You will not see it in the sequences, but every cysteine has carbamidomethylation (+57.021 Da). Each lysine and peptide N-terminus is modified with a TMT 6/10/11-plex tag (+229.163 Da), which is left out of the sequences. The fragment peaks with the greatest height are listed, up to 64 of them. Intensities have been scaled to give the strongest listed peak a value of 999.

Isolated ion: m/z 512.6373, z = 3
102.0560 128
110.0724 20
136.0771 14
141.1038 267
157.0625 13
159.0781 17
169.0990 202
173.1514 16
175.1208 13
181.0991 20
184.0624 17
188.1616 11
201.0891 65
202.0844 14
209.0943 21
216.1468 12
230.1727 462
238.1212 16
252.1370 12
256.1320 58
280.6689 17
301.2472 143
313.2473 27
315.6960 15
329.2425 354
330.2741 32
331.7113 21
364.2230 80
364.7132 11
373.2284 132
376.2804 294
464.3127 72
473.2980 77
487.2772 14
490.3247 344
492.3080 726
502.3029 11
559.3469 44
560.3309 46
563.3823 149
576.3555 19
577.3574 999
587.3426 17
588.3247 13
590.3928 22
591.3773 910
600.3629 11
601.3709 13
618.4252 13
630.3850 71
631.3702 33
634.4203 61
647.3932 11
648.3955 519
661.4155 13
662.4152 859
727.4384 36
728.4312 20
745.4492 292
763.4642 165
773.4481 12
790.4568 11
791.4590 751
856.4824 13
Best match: VYVAEPASNK
Probability: 0.99
Monoisotopic mass: 1534.8761 Da
Precursor mass error: +9.1 ppm
Explained intensity: 95%
Bond coverage: 9 of 9
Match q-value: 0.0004
Source protein: 4Fe-4S ferredoxin iron-sulfur binding domain protein (Dhaf_3360, B8G2M8)
Protein positions: 85-94
Organism: Desulfitobacterium hafniense
Measured neutral mass: 1534.890 Da
Marked peaks:
| m/z | ion |
|---|---|
| 102.0560 | imm E |
| 136.0771 | imm Y |
| 141.1038 | internal PA-CO |
| 159.0781 | internal AS |
| 169.0990 | internal PA |
| 201.0891 | internal AE |
| 202.0844 | internal SN |
| 230.1727 | intact tag |
| 238.1212 | internal PAS-H2O |
| 256.1320 | internal PAS |
| 280.6689 | y3-NH3²⁺ |
| 301.2472 | a1 |
| 315.6960 | y4-H2O²⁺ |
| 329.2425 | b1 |
| 364.2230 | y5-H2O²⁺ |
| 364.7132 | y5-NH3²⁺ |
| 373.2284 | y5²⁺ |
| 376.2804 | y1 |
| 464.3127 | a2 |
| 473.2980 | y2-NH3 |
| 490.3247 | y2 |
| 492.3080 | b2 |
| 559.3469 | y3-H2O |
| 560.3309 | y3-NH3 |
| 563.3823 | a3 |
| 577.3574 | y3 |
| 591.3773 | b3 |
| 630.3850 | y4-H2O |
| 631.3702 | y4-NH3 |
| 634.4203 | a4 |
| 648.3955 | y4 |
| 662.4152 | b4 |
| 727.4384 | y5-H2O |
| 745.4492 | y5 |
| 763.4642 | a5 |
| 773.4481 | b5-H2O |
| 791.4590 | b5 |
| 856.4824 | y6-H2O |

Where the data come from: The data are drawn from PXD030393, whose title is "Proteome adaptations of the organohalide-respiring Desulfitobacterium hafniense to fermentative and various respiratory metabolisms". Sample species: Desulfitobacterium hafniense DCB-2. For digestion, trypsin was used. The instrument was Orbitrap Fusion Lumos, and the fragmentation method was HCD.